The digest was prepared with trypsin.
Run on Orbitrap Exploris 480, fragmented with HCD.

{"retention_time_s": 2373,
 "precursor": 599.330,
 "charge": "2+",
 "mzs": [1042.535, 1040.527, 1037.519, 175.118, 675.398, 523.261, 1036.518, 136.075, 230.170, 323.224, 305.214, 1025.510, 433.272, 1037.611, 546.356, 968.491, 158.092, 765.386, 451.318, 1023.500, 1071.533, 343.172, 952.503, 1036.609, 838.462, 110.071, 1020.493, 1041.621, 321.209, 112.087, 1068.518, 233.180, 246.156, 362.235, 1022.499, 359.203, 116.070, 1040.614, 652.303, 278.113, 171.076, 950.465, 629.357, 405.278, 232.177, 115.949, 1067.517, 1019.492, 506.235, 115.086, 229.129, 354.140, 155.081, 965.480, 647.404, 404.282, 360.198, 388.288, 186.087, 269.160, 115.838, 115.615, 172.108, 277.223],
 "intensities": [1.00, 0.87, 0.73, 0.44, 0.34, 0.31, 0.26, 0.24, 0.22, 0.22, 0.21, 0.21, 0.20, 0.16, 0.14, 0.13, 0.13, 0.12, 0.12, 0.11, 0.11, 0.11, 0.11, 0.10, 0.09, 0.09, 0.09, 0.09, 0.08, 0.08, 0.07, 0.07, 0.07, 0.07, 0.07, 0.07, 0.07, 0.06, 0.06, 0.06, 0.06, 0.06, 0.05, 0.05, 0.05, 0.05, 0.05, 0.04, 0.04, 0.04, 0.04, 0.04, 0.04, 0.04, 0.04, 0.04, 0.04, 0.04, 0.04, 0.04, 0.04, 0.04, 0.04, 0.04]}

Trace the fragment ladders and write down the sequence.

The precursor ion at m/z 599.330 carries charge 2+, so its neutral mass is 1196.645 Da.

From the C-terminus, the y series, with water plus one proton (19.018) as its origin:
y1 175.118: +156.100 = R
y2 246.156: +71.038 = A
y3 360.198: +114.042 = N
y4 523.261: +163.063 = Y
y5 652.303: +129.042 = E
y6 765.386: +113.083 = L/I
Subtract the last y ion from the whole peptide (MH+): 432.27 = Q with the terminal +304.21

b series | from N-terminus | start H+ (1.007):
b1 433.272: +432.265 = Q with the terminal +304.21
b2 546.356: +113.084 = L/I
b3 675.398: +129.042 = E
b4 838.462: +163.064 = Y
b5 952.503: +114.041 = N
Gap between the last b ion and the whole peptide (MH+, less water): 227.14 = possibly A + R, or L/I + N, or Q + V (order not shown)

Match: (tmtpro)-QLEYNAR, calculated mass 1196.647 Da. The ladders do not distinguish L from I.

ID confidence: 0.99
Peak identities:
| m/z | ion |
|---|---|
| 112.087 | immonium R-17 |
| 136.075 | immonium Y |
| 158.092 | y1-17 |
| 175.118 | y1 |
| 229.129 | y2-17 |
| 246.156 | y2 |
| 305.214 | cleaved tag |
| 343.172 | y3-17 |
| 360.198 | y3 |
| 405.278 | a1 |
| 433.272 | b1 |
| 506.235 | y4-17 |
| 523.261 | y4 |
| 546.356 | b2 |
| 647.404 | a3 |
| 652.303 | y5 |
| 675.398 | b3 |
| 765.386 | y6 |
| 838.462 | b4 |
| 952.503 | b5 |